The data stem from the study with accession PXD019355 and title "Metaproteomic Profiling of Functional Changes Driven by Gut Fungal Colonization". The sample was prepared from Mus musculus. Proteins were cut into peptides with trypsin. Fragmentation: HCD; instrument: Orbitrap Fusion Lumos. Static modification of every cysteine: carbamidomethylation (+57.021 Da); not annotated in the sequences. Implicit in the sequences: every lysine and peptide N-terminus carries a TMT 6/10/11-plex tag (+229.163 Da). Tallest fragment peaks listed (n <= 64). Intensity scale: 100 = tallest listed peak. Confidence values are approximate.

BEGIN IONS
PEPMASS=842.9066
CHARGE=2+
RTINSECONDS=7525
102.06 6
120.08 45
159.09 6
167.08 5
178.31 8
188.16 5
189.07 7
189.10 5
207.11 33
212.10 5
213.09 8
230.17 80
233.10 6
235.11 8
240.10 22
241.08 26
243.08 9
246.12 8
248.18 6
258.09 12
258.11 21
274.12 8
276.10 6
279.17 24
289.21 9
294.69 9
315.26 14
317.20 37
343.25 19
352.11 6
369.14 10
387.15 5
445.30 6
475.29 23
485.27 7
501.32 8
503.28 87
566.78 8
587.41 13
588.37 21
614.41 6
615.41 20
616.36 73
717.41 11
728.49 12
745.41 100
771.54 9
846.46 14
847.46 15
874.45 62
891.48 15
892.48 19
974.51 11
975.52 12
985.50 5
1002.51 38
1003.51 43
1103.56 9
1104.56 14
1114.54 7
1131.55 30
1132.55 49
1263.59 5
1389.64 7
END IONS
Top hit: SWIEEQEMGSFL, probability 0.99
Modified residues: only the fixed ones
Molecular formula: C73[13C]4H114N15[15N]O24S
Monoisotopic mass: 1683.8017 Da
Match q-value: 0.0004
From protein: Cytosol aminopeptidase (Lap3, Q9CPY7)
Position in protein: 238-249
Protein's organism: Mus musculus
Stretches of unproven order: M8-S10, F11-L12
Interpreted peaks: 102.06 is Imm-E, 120.08 is Imm-F, 159.09 is Imm-W, 189.07 is internal MG, 207.11 is internal SF-CO, 230.17 is cleaved tag, 235.11 is internal SF, 240.10 is internal EQ-H2O, 258.09 is internal MGS-H2O, 258.11 is internal EQ, 276.10 is internal MGS, 279.17 is y2+, 289.21 is a1+, 317.20 is b1+, 369.14 is internal EEQ-H2O, 387.15 is internal EEQ, 475.29 is a2+, 485.27 is b2-H2O+, 503.28 is b2+, 588.37 is a3+, 616.36 is b3+, 717.41 is a4+, 745.41 is b4+, 846.46 is a5+, 847.46 is a5+ M+1, 874.45 is b5+, 974.51 is a6+, 975.52 is a6+ M+1, 1002.51 is b6+, 1003.51 is b6+ M+1, 1103.56 is a7+, 1131.55 is b7+